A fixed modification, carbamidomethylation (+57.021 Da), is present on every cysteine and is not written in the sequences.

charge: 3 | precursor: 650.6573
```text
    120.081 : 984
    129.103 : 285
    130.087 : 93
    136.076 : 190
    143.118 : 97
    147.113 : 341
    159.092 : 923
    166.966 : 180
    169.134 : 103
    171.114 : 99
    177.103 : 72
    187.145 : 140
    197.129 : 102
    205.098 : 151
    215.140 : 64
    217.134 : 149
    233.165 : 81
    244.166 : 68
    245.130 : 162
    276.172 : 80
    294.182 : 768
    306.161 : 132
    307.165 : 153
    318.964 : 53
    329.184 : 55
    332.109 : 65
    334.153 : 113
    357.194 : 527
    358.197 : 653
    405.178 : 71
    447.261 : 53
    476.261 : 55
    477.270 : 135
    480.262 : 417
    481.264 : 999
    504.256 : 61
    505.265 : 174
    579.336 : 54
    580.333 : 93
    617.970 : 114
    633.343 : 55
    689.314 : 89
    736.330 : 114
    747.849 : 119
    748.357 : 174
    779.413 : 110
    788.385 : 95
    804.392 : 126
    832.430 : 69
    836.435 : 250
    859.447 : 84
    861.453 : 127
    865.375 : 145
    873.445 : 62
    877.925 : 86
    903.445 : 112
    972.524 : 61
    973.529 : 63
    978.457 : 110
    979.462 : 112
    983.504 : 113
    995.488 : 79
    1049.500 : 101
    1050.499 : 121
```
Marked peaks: 147.113 (y1); 447.261 (y4); 736.330 (y6); 865.375 (y7); 978.457 (y8); 1049.500 (y9); 197.129 (b2); 788.385 (b7); 129.103 (y1-H2O); 130.087 (y1-NH3); 169.134 (a2); 120.081 (immonium F); 979.462 (y8 isotope); 1050.499 (y9 isotope)
Proposed peptide: VPFISEDIALECEGKDK
P(correct): 99%
Alternative assignments: none found
PTMs: only the fixed ones; Elemental formula: C85H136N20O30S; Monoisotopic mass: 1948.9452 Da; Matched intensity: 24%; Cleavages seen: 8 of 16; Protein: Photosystem I reaction center subunit N, chloroplastic (PSAN, P49107); Taxon: Arabidopsis thaliana

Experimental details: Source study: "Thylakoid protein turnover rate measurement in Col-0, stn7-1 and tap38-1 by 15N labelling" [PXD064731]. This sample is of Arabidopsis thaliana origin. The sample: strain: Col-0; genotype: wild type; treatment: 15N metabolic labelling. Cleaved with trypsin. Spectra were recorded on Orbitrap Exploris 240 using HCD fragmentation.